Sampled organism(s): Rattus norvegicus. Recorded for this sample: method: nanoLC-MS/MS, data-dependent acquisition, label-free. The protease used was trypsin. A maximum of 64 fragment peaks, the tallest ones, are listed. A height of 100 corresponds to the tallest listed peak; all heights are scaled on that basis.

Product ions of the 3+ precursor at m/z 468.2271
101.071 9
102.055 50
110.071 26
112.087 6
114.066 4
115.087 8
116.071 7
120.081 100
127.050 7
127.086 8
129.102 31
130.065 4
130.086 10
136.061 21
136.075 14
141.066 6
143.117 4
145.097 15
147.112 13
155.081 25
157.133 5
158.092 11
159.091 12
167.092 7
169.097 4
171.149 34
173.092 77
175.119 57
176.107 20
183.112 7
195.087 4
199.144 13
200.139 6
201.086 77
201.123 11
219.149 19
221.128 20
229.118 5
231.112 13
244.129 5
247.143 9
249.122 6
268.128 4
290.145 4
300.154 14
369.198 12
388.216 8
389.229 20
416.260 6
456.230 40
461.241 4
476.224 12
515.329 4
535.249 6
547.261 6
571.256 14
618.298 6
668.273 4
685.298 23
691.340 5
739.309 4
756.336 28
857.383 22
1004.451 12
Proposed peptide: AEVVFTANDSGHR
Confidence in the match: 99%
Modified residues: none
Molecular formula: C59H91N19O21
Monoisotopic mass: 1401.6637 Da
Precursor error: -3.0 ppm
Explained intensity: 68%
Backbone bonds with an ion: 10 of 12
Protein's organism: Rattus norvegicus
Neutral mass: 1401.659 Da
Peptide ends: one end was not made by the enzyme
Labelled peaks:
* 120.081 = immonium F
* 201.086 = b(2)
* 173.092 = a(2)
* 175.119 = y(1)
* 102.055 = immonium E
* 456.230 = y(4)
* 171.149 = internal VV-CO
* 756.336 = y(7)
* 110.071 = immonium H
* 685.298 = y(6)
* 857.383 = y(8)
* 221.128 = internal FT-CO
* 219.149 = internal VF-CO
* 571.256 = y(5)
* 300.154 = b(3)
* 231.112 = internal FT-H2O
* 199.144 = internal VV
* 369.198 = y(3)
* 1004.451 = y(9)
* 158.092 = y(1)-NH3
* 201.123 = internal EV-CO
* 247.143 = internal VF
* 167.092 = internal GH-CO
* 249.122 = internal FT
* 112.087 = immonium R-NH3
* 229.118 = internal EV
* 668.273 = y(6)-NH3
* 739.309 = y(7)-NH3
* 195.087 = internal GH